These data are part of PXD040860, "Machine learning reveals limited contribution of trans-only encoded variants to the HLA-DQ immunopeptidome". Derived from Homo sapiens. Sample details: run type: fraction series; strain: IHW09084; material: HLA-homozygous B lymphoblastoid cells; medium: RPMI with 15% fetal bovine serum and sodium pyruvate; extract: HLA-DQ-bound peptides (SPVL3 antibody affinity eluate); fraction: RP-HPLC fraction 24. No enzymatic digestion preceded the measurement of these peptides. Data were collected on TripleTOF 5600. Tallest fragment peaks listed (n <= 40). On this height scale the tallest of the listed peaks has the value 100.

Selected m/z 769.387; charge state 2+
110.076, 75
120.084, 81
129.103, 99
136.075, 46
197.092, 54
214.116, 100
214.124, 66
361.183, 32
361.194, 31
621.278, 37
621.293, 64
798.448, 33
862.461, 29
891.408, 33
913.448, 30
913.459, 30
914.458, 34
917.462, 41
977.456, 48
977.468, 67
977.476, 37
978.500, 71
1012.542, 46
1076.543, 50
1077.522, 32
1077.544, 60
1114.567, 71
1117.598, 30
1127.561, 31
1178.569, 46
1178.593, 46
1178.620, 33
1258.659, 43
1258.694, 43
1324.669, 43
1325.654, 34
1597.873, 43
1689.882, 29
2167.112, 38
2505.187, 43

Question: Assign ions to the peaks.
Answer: 621.29 = y5 | 862.46 = y7 +QI | 977.48 = y8 +D | 1076.54 = y9 +V | 1324.67 = y11 +FT | 214.12 = b2 +VN | 361.18 = b3 +F | 917.46 = b8 | 798.45 = y7-CH4SO | 1012.54 = y9-CH4SO | 197.09 = b2-NH3 | 1077.54 = y9 isotope

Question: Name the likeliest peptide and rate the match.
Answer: VNFTVDQIRAIM[+15.9949]D (confidence 98%)

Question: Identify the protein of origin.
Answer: Elongation factor 2 (EEF2, P13639), residues 2 to 14.